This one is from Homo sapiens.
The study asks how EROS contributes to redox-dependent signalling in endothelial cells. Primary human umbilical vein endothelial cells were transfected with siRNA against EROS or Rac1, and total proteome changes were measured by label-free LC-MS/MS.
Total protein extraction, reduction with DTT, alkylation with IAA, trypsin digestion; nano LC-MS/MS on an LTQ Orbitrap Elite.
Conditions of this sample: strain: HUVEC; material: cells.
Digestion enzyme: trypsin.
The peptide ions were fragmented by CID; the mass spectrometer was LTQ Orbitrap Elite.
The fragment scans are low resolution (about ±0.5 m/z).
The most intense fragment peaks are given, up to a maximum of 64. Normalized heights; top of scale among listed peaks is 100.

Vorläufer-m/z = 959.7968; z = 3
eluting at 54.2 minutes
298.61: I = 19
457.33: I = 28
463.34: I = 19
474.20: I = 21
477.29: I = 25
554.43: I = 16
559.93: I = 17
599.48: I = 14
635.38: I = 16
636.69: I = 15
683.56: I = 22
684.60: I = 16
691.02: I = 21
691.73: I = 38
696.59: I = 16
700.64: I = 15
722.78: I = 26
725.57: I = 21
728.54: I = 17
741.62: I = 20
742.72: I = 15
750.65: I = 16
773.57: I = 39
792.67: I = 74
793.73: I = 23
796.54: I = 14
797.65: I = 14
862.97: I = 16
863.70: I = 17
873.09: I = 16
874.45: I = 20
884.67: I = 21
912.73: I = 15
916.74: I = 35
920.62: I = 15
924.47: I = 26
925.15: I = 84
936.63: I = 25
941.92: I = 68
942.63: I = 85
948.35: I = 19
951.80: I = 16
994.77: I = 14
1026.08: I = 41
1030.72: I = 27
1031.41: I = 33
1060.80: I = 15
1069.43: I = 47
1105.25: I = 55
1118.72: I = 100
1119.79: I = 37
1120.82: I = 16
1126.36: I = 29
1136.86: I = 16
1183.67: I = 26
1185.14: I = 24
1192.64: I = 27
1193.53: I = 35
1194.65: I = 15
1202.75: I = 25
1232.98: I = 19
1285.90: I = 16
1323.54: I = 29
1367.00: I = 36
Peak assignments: 477.29 (y4), 691.73 (y6), 792.67 (y7), 863.70 (y8), 1118.72 (y11), 1232.98 (y12), 1069.43 (y22++), 1202.75 (y25++), 474.20 (b5), 741.62 (b8), 1030.72 (b11), 1285.90 (b14), 722.78 (b16++), 457.33 (b5-NH3), 554.43 (b6-NH3), 793.73 (y7 M+1), 1119.79 (y11 M+1)
Proposed peptides:
#1 NANSSPVASTTPSASATTNPASATTLDQSK	90%
Mods: none
Monoisotopic mass: 2876.3636 Da
Explained intensity: 32%
Bonds covered: 11 of 29
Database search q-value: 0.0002
Source protein: Aminopeptidase N (ANPEP, P15144)
Taxon: Homo sapiens
Observed mass: 2876.369 Da
Stretches of unproven order: N1-S5, P6-A8, S9-T11, P12-A14, S15-A16, P20-S22, T25-L26, D27-K30